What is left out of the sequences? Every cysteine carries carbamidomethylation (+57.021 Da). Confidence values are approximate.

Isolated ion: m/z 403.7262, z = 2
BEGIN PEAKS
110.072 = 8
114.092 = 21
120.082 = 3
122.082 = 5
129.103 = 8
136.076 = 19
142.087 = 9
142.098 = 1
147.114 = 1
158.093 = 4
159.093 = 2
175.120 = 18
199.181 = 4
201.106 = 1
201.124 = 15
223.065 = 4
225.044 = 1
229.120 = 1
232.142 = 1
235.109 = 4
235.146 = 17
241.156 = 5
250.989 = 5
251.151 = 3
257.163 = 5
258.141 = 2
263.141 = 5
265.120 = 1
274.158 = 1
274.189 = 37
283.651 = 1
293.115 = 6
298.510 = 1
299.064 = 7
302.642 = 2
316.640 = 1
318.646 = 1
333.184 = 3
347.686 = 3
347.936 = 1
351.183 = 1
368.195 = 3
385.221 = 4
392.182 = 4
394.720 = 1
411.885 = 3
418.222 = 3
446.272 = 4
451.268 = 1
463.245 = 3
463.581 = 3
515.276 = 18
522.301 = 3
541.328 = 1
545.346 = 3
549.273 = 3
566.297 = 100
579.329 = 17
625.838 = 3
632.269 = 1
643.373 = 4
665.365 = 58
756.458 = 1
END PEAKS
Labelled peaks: 175.120: y1+ | 274.189: y2+ | 566.297: y4+ | 283.651: y4++ | 665.365: y5+ | 333.184: y5++ | 142.087: b1+ | 241.156: b2+ | 158.093: y1-NH3+ | 257.163: y2-NH3+ | 385.221: y3-H2O+ | 549.273: y4-NH3+ | 114.092: a1+ | 394.720: precursor-H2O++ | 201.124: internal EV-CO | 229.120: internal EV | 235.146: internal VY-CO | 263.141: internal VY | 265.120: internal YE-CO | 293.115: internal YE | 392.182: internal VYE | 136.076: Y immonium
Putative peptide: [Acetyl]-VVYEVR
Confidence in the match: 0.85
PTMs: acetylation on the N-terminus | Formula: C37H59N9O11 | Precursor mass error: +5.5 ppm | Share of listed intensity explained: 70% | Bonds covered: 4 of 5 | Order not fixed by the main ion series: Y3-E4

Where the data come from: Sampled organism(s): Homo sapiens. Fragment ions were generated by HCD.